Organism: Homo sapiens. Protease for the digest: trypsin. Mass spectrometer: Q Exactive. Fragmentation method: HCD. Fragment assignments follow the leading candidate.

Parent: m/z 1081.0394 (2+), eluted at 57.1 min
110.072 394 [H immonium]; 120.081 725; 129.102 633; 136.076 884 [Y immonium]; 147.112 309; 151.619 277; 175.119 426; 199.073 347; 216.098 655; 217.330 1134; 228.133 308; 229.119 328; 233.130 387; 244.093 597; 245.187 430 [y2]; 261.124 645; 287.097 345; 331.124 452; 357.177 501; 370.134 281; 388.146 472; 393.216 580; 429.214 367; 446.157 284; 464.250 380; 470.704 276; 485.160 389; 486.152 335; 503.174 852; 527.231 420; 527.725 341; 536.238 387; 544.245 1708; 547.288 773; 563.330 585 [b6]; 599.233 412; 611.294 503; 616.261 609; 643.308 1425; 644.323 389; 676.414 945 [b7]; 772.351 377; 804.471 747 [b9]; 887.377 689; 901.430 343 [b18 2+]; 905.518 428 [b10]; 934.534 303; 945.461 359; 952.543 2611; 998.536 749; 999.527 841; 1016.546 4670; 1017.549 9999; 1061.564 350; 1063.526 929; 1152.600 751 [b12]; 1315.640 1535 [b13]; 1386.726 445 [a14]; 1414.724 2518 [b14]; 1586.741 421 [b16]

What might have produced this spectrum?
AAGIIHLGATSC(+57.02)YVGDNTDLI
Probability: 99%
Other contenders: none

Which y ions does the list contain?
y2.